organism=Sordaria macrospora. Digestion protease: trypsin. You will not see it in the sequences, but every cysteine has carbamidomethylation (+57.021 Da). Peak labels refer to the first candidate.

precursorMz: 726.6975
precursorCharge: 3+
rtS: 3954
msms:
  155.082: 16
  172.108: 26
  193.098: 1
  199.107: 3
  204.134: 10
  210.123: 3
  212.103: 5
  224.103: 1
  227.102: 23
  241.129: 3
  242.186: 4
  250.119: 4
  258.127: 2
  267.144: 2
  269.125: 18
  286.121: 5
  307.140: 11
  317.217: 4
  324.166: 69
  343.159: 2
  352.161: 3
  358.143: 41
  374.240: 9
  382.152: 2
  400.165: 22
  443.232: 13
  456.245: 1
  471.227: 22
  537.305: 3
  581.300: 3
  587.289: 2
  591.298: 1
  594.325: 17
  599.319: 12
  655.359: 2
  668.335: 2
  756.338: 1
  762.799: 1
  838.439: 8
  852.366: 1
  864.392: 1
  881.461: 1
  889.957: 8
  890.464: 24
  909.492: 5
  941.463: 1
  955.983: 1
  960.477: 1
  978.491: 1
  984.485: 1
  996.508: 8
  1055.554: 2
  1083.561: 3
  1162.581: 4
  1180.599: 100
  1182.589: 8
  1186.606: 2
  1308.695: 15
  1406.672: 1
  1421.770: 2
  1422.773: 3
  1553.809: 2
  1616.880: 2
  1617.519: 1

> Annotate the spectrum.
204.134 → y2
317.217 → y3
374.240 → y4
537.305 → y5
594.325 → y6
838.439 → y8
909.492 → y9
996.508 → y10
1083.561 → y11
1180.599 → y12
1308.695 → y13
1421.770 → y14
889.957 → y17^2+
212.103 → b3
269.125 → b4
400.165 → b5
978.491 → y10-H2O
1162.581 → y12-H2O
881.461 → y17-NH3^2+
382.152 → b5-H2O
852.366 → b9-H2O
241.129 → a4
155.082 → GP internal
199.107 → PE-CO internal
227.102 → PE internal
242.186 → LK internal
286.121 → PGM internal
343.159 → PSSA internal
358.143 → MPE internal
456.245 → PSSAI internal
471.227 → PEML internal
587.289 → PSSAIM internal
599.319 → PEMLK internal
1422.773 → y14 13C

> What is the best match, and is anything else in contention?
GGPGMPEMLKPSSAIMGYGLGK
Estimated confidence: 0.99
Close rivals: none

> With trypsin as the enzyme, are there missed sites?
The peptide contains none.

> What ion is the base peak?
m/z 1180.599 = y12; the last 12 residues (PSSAIMGYGLGK), charge 1+.

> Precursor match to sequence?
The m/z calculates to 726.6967, so the error is +1.1 ppm.